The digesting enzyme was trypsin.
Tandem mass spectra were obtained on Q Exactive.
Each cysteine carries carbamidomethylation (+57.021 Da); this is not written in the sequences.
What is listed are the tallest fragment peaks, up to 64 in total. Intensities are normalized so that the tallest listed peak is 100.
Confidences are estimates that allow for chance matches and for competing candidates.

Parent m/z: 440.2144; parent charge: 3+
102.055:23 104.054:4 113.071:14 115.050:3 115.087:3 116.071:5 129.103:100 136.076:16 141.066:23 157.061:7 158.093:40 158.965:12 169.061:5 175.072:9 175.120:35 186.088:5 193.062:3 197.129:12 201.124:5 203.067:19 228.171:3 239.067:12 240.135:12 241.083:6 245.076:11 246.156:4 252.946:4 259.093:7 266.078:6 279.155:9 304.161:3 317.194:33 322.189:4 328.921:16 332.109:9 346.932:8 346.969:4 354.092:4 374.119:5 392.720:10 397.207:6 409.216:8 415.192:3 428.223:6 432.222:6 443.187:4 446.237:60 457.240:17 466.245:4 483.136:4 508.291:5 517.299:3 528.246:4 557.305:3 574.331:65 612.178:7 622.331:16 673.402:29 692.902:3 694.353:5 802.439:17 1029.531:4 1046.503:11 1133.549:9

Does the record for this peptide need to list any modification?
No, nothing to report.

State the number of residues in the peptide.
12 residues.

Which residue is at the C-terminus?
That is arginine (R).

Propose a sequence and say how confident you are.
#1 NASDEEVKEAAR (prob. 0.99)

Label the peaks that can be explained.
574.33 = y5, 446.24 = y4, 158.09 = a2, 175.12 = y1, 317.19 = y3, 673.40 = y6, 102.06 = E immonium, 203.07 = internal SD, 457.24 = y8-H2O++, 802.44 = y7, 245.08 = internal DE, 1046.50 = y9, 392.72 = y7-H2O++, 175.07 = internal SD-CO, 332.11 = internal SDE, 1133.55 = y10, 279.16 = y5-NH3++, 259.09 = internal EE, 428.22 = y4-H2O, 241.08 = internal EE-H2O, 186.09 = b2, 374.12 = internal DEE, 169.06 = b2-NH3, 246.16 = y2, 466.25 = y8++, 557.31 = y5-NH3, 228.17 = internal VK

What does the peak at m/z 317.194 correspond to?
The peak at m/z 317.194 is the ion y3, which here means the last 3 residues (AAR), charge 1+.